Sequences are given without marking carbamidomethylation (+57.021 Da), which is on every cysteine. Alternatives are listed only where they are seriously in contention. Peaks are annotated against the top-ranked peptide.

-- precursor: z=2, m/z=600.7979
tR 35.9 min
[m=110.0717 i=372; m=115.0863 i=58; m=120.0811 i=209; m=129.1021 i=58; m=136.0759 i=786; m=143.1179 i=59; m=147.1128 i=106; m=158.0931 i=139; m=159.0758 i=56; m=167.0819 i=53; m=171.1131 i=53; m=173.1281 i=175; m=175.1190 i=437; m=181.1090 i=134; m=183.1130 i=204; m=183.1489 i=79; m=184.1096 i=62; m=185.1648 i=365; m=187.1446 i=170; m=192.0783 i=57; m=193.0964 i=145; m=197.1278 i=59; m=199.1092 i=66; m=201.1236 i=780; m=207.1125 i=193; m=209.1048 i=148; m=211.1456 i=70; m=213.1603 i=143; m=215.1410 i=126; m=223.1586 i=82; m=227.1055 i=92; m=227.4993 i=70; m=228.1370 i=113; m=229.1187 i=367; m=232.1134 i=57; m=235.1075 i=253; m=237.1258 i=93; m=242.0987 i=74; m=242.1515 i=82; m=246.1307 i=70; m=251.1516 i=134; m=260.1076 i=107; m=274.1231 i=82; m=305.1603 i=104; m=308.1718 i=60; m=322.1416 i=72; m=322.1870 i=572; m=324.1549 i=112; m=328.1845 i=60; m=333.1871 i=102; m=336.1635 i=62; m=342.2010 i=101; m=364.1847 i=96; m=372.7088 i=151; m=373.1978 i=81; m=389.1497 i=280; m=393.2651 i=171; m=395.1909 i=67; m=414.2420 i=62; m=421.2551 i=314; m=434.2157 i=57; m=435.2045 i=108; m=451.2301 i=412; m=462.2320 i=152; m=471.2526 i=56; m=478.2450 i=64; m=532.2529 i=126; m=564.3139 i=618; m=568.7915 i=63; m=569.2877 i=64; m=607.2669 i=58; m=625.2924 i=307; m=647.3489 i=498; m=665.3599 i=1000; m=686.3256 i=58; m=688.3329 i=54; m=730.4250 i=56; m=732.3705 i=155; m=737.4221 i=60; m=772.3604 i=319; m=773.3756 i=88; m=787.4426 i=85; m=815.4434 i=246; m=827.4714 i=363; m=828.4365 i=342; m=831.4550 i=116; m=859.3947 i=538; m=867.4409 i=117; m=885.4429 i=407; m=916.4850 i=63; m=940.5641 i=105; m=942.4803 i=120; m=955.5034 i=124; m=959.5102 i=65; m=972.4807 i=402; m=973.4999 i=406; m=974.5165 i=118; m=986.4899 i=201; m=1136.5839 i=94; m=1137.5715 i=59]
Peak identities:
ion	m/z
imm F	120.0811
imm Y	136.0759
y1-NH3	158.0931
y1	175.1190
a2	201.1236
b2	229.1187
y3	333.1871
b3	342.2010
y4	462.2320
y5	625.2924
y6	772.3604
y7	859.3947
y8	972.4807
Candidates: {"EVLSFYEASR": 0.99}
Modifications: none; Formula: C54H81N13O18; Explained intensity: 26%; Backbone bonds with an ion: 7 of 9; From protein: Epiplakin 1 (EPPK1, A0A3Q1LMV9); Measured neutral mass: 1199.581 Da
Likely also present: LVAHPEPATGYTLEFR, charge 3, m/z 600.98; its peaks: b2 213.1603, y2 322.1870, b4 421.2551, y3 451.2301, y4 564.3139, b6 647.3489, y5 665.3599, b8 815.4434, y7 885.4429, b9 916.4850, y8 986.4899

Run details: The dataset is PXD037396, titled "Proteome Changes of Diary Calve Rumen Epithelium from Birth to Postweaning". Sample origin: Bos taurus. Experimental condition: strain: Holstein; material: rumen epithelium. The digesting enzyme was trypsin. Acquisition details: instrument Q Exactive HF, fragmentation HCD.